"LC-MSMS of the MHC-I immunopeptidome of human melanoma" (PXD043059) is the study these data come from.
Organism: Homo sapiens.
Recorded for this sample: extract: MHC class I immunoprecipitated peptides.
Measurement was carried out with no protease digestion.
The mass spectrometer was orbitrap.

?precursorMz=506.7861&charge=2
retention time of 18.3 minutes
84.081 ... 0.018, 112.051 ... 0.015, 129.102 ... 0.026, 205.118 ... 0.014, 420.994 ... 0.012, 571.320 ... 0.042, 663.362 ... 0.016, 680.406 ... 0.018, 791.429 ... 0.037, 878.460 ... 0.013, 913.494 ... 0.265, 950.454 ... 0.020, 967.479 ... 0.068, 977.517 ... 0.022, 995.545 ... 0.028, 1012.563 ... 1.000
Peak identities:
205.118,y2
663.362,b6-17
680.406,b6
791.429,b7-17
878.460,b8-17
1012.563,prec
Top hit: AQRRPAQSV - 0.90
Mods: none; Monoisotopic mass: 1011.5574 Da; Mass error: +0.3 ppm; Bond coverage: 2 of 8; Source protein: THO complex subunit 4 (ALYREF, Q86V81); Protein positions: 187-195; Measured neutral mass: 1011.558 Da; Residues the ladder does not order: A1-A6, S8-V9